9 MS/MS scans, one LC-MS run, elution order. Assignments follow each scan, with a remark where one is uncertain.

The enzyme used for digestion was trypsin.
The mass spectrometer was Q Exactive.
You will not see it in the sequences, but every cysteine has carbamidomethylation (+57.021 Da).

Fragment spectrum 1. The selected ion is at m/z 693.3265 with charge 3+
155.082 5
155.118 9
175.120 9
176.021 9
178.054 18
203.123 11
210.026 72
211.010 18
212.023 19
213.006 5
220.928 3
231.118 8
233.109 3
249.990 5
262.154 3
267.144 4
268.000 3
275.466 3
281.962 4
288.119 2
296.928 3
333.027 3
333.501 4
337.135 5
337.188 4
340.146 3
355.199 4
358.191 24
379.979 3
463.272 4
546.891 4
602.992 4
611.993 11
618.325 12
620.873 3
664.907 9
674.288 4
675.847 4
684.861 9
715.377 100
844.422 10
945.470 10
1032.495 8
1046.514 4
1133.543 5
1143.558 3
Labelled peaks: 155.08 = internal PG | 175.12 = y(1) | 203.12 = a(2) | 231.12 = b(2) | 262.15 = y(2) | 355.20 = internal PGVT | 358.19 = y(7)++ | 618.33 = y(6) | 674.29 = b(7)-H2O | 715.38 = y(7) | 844.42 = y(8) | 945.47 = y(9) | 1032.50 = y(10) | 1133.54 = y(11)
Sequences that fit:
  VMDSSTAPGVTSTEPGGLESR: 90%

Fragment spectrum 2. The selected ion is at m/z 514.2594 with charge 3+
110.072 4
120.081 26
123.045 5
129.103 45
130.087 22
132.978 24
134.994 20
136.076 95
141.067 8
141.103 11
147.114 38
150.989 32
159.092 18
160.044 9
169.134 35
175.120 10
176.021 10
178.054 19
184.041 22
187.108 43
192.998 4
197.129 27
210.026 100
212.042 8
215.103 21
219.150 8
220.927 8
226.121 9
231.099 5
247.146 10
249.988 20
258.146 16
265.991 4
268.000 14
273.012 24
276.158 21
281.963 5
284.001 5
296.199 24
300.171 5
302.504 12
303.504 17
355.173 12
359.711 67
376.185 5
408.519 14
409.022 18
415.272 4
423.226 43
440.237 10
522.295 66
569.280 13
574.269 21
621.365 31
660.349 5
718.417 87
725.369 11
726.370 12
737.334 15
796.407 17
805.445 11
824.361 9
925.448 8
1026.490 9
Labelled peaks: 110.07 = Imm-H | 159.09 = Imm-W | 175.12 = y(1) | 187.11 = a(2) | 215.10 = b(2) | 440.24 = y(4) | 569.28 = y(5) | 725.37 = y(7) | 726.37 = y(7) isotope | 796.41 = y(8) | 925.45 = y(9) | 1026.49 = y(10)
Sequences that fit:
  DVIWTEAGVEGAHR picked at isotope +1: 90%

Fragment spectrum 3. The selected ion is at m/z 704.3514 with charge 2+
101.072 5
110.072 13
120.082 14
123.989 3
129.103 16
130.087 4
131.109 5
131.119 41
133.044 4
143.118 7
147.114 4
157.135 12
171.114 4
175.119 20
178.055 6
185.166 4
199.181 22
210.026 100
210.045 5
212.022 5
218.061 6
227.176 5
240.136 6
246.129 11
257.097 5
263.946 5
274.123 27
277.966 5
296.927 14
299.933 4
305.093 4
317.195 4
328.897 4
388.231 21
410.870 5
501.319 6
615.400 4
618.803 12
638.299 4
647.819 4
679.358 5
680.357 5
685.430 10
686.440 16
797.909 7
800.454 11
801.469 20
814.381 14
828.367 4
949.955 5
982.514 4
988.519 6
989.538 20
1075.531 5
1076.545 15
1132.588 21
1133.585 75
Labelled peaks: 133.04 = Imm-C(cam) | 175.12 = y(1) | 246.13 = a(2) | 274.12 = b(2) | 305.09 = internal CGS | 317.20 = y(3) | 388.23 = y(4) | 501.32 = y(5) | 638.30 = y(13)-NH3++ | 685.43 = y(7) | 686.44 = y(7) isotope | 800.45 = y(8) | 988.52 = y(10) | 1132.59 = y(12) | 1133.59 = y(12) isotope
Sequences that fit:
  LCGSGMDALIAAAR picked at isotope +2: 99%

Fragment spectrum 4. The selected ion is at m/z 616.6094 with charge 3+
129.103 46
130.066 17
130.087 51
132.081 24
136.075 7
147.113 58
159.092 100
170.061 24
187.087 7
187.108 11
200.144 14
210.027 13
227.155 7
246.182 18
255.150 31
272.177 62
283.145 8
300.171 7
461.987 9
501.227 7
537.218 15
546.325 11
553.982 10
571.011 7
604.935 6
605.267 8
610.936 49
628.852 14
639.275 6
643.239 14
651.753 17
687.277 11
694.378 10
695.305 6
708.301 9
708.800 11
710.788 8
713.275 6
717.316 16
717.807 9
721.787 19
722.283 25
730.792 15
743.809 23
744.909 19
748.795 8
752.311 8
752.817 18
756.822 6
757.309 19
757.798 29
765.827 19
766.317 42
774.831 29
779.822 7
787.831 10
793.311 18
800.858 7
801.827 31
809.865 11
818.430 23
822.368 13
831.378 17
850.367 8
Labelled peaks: 129.10 = y(1)-H2O | 130.09 = y(1)-NH3 | 147.11 = y(1) | 159.09 = Imm-W | 246.18 = y(2) | 272.18 = a(2) | 300.17 = b(2) | 546.33 = y(6) | 610.94 = precursor-NH3+++ | 639.28 = y(13)++ | 708.80 = y(15)-NH3++ | 717.32 = y(15)++ | 765.83 = y(16)-H2O++ | 766.32 = y(16)-NH3++ | 774.83 = y(16)++ | 822.37 = y(17)-H2O++ | 831.38 = y(17)++
Sequences that fit:
  WLDGVTTFDGGDASAAVK with a calcium ion in place of two protons (+37.947 Da); the site is not settled: 40%
  something unlisted: 60%

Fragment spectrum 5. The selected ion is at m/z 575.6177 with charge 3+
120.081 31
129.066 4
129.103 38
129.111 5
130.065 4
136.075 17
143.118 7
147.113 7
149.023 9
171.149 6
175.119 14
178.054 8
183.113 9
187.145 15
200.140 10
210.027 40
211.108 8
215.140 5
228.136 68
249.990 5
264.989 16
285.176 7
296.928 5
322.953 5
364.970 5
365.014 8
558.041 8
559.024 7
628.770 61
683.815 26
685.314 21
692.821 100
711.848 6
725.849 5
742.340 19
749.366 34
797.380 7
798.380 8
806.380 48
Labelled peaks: 120.08 = Imm-F | 129.07 = internal AG | 129.10 = y(1)-H2O | 147.11 = y(1) | 200.14 = a(2) | 211.11 = b(2)-NH3 | 228.14 = b(2) | 683.82 = y(14)-H2O++ | 692.82 = y(14)++ | 749.37 = y(15)++ | 797.38 = y(16)-H2O++ | 806.38 = y(16)++
Sequences that fit:
  LNIPAVFVSGGPMEAGK with a calcium ion in place of two protons (+37.947 Da) (unlocalised): 40%
  something unlisted: 60%

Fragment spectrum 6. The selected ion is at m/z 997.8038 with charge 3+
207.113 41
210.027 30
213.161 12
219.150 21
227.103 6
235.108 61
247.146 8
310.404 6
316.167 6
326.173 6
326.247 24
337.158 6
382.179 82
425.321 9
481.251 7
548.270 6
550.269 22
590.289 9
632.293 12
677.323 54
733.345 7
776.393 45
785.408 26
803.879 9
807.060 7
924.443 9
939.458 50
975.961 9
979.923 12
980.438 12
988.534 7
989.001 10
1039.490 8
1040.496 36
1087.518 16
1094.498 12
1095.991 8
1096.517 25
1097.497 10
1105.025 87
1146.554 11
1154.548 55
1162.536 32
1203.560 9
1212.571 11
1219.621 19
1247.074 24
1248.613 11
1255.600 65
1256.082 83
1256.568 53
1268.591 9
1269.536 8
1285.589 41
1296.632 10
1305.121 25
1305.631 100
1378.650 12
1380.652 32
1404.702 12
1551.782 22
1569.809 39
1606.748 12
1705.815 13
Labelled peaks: 207.11 = a(2) | 219.15 = internal FV-CO | 227.10 = internal PE | 235.11 = b(2) | 247.15 = internal FV | 326.17 = internal PEV | 382.18 = b(3) | 481.25 = b(4) | 550.27 = b(5)-H2O | 590.29 = y(5) | 677.32 = y(6) | 776.39 = y(7) | 803.88 = b(14)++ | 939.46 = y(8) | 975.96 = b(17)++ | 1040.50 = y(9) | 1096.52 = y(19)-NH3++ | 1105.03 = y(19)++ | 1146.55 = b(10)-H2O | 1154.55 = y(10) | 1162.54 = y(20)++ | 1203.56 = y(21)-NH3++ | 1247.07 = y(22)-NH3++ | 1255.60 = y(22)++ | 1285.59 = y(11) | 1305.12 = y(23)++ | 1305.63 = y(23)++ isotope | 1378.65 = y(24)++ | 1380.65 = b(12) | 1606.75 = b(14) | 1705.82 = b(15)
Sequences that fit:
  AYFVSVDPERDTPEVMNTYVSNVSDR picked at isotope +1: 99%

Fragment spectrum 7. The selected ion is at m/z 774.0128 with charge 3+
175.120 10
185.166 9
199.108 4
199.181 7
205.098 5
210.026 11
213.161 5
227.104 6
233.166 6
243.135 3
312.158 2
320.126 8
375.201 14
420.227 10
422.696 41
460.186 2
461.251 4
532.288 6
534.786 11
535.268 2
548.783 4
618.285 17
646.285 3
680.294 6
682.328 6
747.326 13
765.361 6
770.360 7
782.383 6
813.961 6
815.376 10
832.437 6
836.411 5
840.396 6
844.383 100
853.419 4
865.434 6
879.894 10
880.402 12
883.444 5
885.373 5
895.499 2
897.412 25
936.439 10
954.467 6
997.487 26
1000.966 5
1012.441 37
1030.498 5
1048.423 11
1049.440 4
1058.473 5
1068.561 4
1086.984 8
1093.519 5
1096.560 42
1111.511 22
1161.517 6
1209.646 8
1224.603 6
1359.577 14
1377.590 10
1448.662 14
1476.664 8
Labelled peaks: no assignments
Sequences that fit: none found

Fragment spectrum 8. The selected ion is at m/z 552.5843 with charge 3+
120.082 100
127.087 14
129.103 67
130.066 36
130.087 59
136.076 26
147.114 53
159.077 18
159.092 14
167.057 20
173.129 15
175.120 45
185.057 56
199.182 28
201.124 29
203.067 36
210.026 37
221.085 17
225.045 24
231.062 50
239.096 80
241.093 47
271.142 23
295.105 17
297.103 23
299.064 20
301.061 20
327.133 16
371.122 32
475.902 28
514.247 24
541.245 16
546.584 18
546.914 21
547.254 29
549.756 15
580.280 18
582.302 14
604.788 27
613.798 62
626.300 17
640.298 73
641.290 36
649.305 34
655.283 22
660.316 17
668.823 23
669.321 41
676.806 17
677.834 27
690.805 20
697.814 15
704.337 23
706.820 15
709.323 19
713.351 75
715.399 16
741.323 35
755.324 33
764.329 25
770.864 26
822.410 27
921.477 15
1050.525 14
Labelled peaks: 120.08 = Imm-F | 129.10 = y(1)-H2O | 130.09 = y(1)-NH3 | 147.11 = y(1) | 159.09 = Imm-W | 203.07 = a(2) | 231.06 = b(2) | 475.90 = y(13)+++ | 514.25 = y(14)+++ | 546.58 = precursor-H2O+++ | 546.91 = precursor-NH3+++ | 613.80 = y(11)++ | 668.82 = y(12)-H2O++ | 669.32 = y(12)-NH3++ | 677.83 = y(12)++ | 713.35 = y(13)++ | 764.33 = y(6)-NH3 | 770.86 = y(14)++
Sequences that fit:
  DDAQGAFIGPWIAEK and a calcium ion in place of two protons (+37.947 Da), position not fixed by the fragments: 40%
  something unlisted: 60%

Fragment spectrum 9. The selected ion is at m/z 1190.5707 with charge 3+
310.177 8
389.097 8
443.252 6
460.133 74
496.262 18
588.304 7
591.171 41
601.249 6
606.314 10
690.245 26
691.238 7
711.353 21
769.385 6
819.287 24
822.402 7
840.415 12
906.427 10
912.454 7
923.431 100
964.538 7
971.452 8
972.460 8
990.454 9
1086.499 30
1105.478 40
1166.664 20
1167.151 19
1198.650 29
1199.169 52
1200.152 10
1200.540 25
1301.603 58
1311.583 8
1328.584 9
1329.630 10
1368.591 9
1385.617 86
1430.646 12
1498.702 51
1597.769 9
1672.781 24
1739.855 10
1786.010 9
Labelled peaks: 310.18 = y(2) | 443.25 = b(4) | 496.26 = y(3) | 588.30 = b(5)-H2O | 606.31 = b(5) | 711.35 = y(5) | 769.39 = b(6) | 822.40 = b(7)-H2O | 840.42 = b(7) | 923.43 = y(7) | 971.45 = b(8) | 972.46 = b(8) isotope | 1086.50 = y(8) | 1200.54 = y(9) | 1311.58 = y(10)-NH3 | 1328.58 = y(10) | 1329.63 = b(12) | 1368.59 = y(11)-NH3 | 1385.62 = y(11) | 1498.70 = y(12) | 1597.77 = y(13) | 1739.86 = y(15)
Sequences that fit:
  LVETYYAMGLTSEAQTAAAVLGQNYPDSQWYK picked at isotope +1: 98%